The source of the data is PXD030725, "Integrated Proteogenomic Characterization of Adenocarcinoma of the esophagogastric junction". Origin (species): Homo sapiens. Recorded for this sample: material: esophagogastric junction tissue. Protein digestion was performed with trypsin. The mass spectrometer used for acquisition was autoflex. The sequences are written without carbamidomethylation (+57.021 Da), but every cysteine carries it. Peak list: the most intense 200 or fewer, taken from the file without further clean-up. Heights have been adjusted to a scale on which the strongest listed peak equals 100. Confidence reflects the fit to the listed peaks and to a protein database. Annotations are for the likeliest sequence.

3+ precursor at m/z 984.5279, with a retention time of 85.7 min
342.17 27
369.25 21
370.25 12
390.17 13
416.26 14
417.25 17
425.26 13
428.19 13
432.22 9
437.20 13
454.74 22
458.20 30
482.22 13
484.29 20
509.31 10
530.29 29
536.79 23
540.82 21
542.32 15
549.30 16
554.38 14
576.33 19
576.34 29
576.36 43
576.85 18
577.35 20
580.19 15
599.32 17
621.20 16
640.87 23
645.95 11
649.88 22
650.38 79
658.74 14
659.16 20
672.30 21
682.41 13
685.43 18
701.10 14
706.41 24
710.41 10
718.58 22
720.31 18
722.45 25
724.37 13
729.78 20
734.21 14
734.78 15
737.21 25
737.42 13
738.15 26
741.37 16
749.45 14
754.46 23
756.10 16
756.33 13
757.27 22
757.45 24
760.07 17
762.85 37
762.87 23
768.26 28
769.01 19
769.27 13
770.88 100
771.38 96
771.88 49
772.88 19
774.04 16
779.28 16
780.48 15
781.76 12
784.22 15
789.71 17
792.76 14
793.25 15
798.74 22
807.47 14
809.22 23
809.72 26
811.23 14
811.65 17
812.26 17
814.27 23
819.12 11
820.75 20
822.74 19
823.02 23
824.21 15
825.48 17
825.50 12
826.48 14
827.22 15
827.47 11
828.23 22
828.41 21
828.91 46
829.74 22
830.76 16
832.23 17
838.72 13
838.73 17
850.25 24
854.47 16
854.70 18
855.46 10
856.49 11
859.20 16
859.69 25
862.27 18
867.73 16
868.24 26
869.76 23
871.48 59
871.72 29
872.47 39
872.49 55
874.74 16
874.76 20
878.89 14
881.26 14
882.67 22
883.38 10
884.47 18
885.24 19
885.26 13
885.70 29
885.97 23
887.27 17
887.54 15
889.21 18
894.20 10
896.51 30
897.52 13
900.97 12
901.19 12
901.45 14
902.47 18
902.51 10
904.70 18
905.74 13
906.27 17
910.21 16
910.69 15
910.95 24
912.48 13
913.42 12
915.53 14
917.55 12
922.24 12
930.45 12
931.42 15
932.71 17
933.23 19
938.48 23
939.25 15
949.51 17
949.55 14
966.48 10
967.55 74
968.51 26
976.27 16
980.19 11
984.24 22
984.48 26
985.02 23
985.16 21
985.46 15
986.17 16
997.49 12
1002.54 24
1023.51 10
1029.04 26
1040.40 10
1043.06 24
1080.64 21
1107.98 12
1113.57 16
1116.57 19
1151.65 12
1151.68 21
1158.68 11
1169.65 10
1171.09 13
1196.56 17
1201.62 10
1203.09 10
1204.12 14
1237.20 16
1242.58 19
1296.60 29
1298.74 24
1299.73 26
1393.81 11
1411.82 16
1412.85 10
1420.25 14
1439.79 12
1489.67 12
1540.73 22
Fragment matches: 770.88 -> y13^2, 771.38 -> y13^2+i, 967.55 -> b11, 871.48 -> y7, 872.49 -> y7+i, 771.88 -> y13^2+2i, 896.51 -> b10, 1299.73 -> b14+i, 1298.74 -> b14, 1540.73 -> y13, 1151.68 -> b13, 1080.64 -> b12, 369.25 -> b4, 825.48 -> b9, 1411.82 -> b15, 1113.57 -> y9, 416.26 -> y3, 807.47 -> b9-H2O, 949.55 -> b11-H2O, 826.48 -> b9+i, 737.42 -> b8-NH3, 900.97 -> y15^2, 827.47 -> b9+2i, 1393.81 -> b15-H2O
Candidate sequences:
1. LLAAQGSIAAALAFLPDNTNQPNIMQLR | strong, 90%
Formula: C130H215N37O39S | Theoretical neutral mass: 2950.5699 Da | Explained intensity: 19% | Bond coverage: 11 of 27 | Species: Homo sapiens | Termini: one end was not made by the enzyme | Stretches of unproven order: L1-A4, Q5-A9, P16-T19, N20-Q21, P22-M25, Q26-R28